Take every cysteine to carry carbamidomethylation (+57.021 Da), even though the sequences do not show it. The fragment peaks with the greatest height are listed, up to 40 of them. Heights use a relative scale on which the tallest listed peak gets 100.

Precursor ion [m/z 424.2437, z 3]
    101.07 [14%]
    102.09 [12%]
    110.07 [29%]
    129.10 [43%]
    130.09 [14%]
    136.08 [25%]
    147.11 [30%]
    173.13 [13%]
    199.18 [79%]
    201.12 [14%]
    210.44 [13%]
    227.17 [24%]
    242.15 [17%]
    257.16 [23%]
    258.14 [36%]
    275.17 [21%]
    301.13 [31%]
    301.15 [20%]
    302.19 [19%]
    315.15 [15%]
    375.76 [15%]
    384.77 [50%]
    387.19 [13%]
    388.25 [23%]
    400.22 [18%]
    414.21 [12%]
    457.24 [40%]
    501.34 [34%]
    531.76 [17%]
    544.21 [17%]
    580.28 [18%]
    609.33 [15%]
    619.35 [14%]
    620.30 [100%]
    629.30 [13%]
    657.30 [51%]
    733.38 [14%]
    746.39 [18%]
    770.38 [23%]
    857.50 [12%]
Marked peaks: y1 +K = 147.11, y2 +Q = 275.17, y3 +I = 388.25, y4 +L = 501.34, y7 +NEI = 857.50, b3 +IYH = 414.21, b5 +NE = 657.30, b6 +I = 770.38, y1-H2O = 129.10, y1-NH3 = 130.09, y2-H2O = 257.16, y2-NH3 = 258.14, a5 = 629.30, int YHNE = 544.21, imm Q = 101.07, imm H = 110.07, imm Y = 136.08
Candidate sequences: {"IYHNEILIQK": "almost certain"}
PTMs: none | Precursor mass error: +0.9 ppm | Explained intensity: 42% | Bond coverage: 6 of 9 | Cleavage: one end was not made by the enzyme | Order taken from the database: I1-H3, N4-E5

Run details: Organism(s): Actinia fragacea. The sample: extract: SDT buffer protein extract, trypsin digest. Proteolytic enzyme: trypsin. Data acquired on Q Exactive HF.